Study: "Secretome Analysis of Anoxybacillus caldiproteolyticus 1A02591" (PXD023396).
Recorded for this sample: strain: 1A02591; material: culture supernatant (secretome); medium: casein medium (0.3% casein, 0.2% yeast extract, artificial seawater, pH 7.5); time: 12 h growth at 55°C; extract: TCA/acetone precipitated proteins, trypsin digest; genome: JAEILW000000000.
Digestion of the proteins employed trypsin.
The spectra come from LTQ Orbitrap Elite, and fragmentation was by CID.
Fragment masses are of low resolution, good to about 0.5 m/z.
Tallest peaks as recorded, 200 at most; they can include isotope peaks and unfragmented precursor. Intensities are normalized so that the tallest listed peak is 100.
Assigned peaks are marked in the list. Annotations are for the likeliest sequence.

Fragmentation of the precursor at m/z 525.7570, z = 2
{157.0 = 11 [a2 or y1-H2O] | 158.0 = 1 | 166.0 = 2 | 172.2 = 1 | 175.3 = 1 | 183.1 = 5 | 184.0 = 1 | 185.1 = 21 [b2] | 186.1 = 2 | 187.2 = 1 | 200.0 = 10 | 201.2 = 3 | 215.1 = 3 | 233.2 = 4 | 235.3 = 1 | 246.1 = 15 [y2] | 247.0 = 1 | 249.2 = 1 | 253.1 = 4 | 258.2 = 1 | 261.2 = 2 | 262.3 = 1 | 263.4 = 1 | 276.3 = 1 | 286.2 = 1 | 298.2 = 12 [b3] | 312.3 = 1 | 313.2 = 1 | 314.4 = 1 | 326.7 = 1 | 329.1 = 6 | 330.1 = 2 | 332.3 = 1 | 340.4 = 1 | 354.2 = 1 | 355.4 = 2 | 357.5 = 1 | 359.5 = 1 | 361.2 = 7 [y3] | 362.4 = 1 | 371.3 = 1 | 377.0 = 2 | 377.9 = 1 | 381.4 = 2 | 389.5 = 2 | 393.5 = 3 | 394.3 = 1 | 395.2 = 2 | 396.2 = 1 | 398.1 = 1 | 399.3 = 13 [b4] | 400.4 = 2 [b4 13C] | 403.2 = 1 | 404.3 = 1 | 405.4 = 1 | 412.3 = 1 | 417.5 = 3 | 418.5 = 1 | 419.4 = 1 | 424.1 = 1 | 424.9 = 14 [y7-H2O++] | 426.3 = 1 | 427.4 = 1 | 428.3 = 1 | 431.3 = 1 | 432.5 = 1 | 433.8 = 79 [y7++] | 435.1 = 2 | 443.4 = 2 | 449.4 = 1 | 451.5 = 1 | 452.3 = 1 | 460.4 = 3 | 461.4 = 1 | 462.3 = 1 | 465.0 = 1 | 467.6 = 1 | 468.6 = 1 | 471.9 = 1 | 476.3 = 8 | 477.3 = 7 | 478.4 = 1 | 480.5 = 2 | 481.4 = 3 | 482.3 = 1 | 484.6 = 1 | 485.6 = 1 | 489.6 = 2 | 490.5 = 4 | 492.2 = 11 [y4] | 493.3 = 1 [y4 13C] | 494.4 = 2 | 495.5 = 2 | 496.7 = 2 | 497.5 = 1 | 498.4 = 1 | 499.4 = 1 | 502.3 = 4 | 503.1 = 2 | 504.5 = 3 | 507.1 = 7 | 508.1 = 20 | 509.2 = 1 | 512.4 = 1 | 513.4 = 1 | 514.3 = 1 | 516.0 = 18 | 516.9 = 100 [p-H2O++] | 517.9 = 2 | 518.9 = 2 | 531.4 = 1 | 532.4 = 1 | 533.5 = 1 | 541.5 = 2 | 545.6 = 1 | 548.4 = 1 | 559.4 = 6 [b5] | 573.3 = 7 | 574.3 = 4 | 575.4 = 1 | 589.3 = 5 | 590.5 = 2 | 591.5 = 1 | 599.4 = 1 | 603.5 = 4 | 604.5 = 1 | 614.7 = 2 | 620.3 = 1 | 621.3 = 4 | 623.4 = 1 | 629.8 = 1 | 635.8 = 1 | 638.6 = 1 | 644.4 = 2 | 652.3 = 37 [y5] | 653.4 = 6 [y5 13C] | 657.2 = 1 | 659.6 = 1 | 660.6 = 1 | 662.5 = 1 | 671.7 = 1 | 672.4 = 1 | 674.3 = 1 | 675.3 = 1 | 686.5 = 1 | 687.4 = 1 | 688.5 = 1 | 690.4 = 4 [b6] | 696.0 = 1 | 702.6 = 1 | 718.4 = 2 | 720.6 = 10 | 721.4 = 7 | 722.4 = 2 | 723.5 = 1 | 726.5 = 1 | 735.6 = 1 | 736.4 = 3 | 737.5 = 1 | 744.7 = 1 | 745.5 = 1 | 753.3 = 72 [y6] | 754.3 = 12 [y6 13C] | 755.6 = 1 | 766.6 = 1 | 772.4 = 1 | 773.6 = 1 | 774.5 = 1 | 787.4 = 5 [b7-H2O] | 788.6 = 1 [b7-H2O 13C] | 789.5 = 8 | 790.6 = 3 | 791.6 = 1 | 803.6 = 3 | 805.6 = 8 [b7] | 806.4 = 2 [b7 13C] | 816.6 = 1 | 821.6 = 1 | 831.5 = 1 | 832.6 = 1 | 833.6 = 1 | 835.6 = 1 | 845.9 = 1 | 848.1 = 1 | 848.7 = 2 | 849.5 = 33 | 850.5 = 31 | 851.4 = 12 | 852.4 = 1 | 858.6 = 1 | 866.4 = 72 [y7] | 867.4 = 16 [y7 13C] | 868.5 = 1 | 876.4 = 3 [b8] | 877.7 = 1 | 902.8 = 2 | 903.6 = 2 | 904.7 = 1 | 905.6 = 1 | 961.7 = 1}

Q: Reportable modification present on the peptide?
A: Yes, it has carbamidomethylation on C5.

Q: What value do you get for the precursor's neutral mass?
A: Using (m/z − 1.00728) × 2, the mass is 1049.499 Da.

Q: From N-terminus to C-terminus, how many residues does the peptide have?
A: Peptide length = 9 residues.

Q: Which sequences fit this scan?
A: AILTC(cam)MDAR (confidence 0.99)

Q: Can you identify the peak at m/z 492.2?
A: The identity of the m/z 492.2 peak is y4: the last 4 residues (MDAR), charge 1+.

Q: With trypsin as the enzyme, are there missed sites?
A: No site was missed.

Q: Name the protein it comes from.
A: carbonic anhydrase (HNR31_002082, A0A7V9Z7C1), residues 33 to 41.

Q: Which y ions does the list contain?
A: y2, y3, y4, y5, y6 and y7.